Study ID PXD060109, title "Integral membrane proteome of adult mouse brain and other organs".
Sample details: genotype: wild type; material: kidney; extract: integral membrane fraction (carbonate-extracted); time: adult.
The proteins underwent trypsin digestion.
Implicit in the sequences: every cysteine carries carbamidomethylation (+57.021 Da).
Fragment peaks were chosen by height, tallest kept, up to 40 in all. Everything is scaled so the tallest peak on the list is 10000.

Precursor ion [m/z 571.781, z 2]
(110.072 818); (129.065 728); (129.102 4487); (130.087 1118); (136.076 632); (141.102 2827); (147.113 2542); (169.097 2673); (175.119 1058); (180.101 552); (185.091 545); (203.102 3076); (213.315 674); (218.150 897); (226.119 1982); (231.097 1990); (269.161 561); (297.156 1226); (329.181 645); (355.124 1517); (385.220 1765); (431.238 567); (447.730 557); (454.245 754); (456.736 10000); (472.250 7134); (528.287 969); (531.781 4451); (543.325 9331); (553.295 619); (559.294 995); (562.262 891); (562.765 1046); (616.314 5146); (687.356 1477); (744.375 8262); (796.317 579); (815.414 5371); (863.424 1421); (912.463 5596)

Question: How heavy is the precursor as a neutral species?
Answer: 1141.547 Da. Working: subtract the proton mass 1.00728 from the m/z, then multiply by 2.

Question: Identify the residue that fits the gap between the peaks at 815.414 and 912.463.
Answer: The spacing comes out at 97.049. That corresponds to proline (P), residue mass 97.053.

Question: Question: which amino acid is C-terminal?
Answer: The residue is arginine (R).

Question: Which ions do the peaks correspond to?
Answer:
175.12	y1 +R
431.24	y4 +AGQ
559.29	y6 +GA
616.31	y7 +G
687.36	y8 +A
744.38	y9 +G
815.41	y10 +A
912.46	y11 +P
456.74	y11++
231.10	b2 +TE
203.10	a2
129.07	int. AG
141.10	int. PA-CO
169.10	int. PA
226.12	int. PAG
297.16	int. PAGA

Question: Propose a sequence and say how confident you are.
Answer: TEPAGAGGAAGQR - firm, 99%